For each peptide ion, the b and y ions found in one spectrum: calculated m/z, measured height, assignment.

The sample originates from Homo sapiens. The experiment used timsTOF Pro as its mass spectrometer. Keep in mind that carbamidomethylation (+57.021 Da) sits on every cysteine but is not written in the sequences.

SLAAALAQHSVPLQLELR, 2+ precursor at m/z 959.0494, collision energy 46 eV
mz 272.1605 intensity 882 (b3)
mz 288.2030 intensity 782 (y2)
mz 343.1976 intensity 927 (b4)
mz 414.2347 intensity 555 (b5)
mz 417.2456 intensity 891 (y3)
mz 527.3188 intensity 800 (b6)
mz 530.3297 intensity 1000 (y4)
mz 598.3559 intensity 864 (b7)
mz 726.4145 intensity 700 (b8)
mz 771.4723 intensity 791 (y6)
mz 863.4734 intensity 900 (b9)
mz 868.5251 intensity 545 (y7)
mz 967.5935 intensity 236 (y8)
mz 1049.5739 intensity 100 (b11)
mz 1054.6255 intensity 409 (y9)
mz 1191.6844 intensity 427 (y10)
mz 1319.7430 intensity 82 (y11)
mz 1390.7802 intensity 336 (y12)

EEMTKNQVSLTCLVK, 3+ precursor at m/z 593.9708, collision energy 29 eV
mz 491.1806 intensity 702 (b4)
mz 620.3436 intensity 546 (y5)
mz 645.3659 intensity 738 (y11++)
mz 695.8898 intensity 624 (y12++)
mz 733.4277 intensity 1000 (y6)
mz 820.4597 intensity 589 (y7)
mz 861.3771 intensity 603 (b7)
mz 919.5281 intensity 560 (y8)
mz 960.4455 intensity 326 (b8)

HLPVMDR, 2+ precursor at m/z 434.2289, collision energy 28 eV
mz 251.1503 intensity 255 (b2)
mz 290.1459 intensity 365 (y2)
mz 447.2714 intensity 214 (b4)
mz 520.2548 intensity 439 (y4)
mz 617.3076 intensity 1000 (y5)
mz 730.3916 intensity 96 (y6)

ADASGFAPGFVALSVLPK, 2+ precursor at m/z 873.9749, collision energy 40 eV
mz 549.2303 intensity 528 (b6)
mz 620.2675 intensity 1000 (b7)
mz 717.3203 intensity 453 (b8)
mz 727.4713 intensity 594 (y7)
mz 774.3417 intensity 688 (b9)
mz 1127.6823 intensity 679 (y11)
mz 1198.7195 intensity 245 (y12)

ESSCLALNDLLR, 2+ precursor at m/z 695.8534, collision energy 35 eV
mz 288.2030 intensity 1000 (y2)
mz 516.3140 intensity 952 (y4)
mz 743.4410 intensity 644 (y6)
mz 814.4781 intensity 885 (y7)
mz 927.5622 intensity 529 (y8)
mz 1087.5929 intensity 625 (y9)
mz 1174.6249 intensity 711 (y10)